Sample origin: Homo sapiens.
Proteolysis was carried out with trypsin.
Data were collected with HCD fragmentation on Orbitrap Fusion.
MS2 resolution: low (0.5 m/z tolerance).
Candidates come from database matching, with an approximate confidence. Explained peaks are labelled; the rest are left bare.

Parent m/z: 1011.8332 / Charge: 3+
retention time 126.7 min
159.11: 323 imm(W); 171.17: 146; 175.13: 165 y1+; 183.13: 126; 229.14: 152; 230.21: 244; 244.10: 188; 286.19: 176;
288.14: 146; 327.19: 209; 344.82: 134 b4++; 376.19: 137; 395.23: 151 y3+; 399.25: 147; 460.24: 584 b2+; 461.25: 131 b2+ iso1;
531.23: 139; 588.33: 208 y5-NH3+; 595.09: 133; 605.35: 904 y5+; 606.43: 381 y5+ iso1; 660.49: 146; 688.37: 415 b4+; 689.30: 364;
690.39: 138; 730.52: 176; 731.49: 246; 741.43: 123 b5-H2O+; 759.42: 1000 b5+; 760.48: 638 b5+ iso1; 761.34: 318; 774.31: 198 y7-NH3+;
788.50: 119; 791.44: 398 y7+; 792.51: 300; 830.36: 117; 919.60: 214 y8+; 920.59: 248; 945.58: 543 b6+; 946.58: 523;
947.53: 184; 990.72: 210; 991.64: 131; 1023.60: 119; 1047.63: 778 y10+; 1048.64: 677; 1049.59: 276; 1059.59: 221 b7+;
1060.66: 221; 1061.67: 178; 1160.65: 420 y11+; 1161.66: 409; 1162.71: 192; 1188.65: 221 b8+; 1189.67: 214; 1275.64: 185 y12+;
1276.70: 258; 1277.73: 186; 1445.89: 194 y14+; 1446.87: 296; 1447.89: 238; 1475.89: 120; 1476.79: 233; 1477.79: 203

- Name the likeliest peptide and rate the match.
    (tmt)-TEPMAWNETADLGLDIGAQGEPLGYR	high

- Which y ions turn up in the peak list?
  y1, y3, y5, y7, y8, y10, y11, y12 and y14.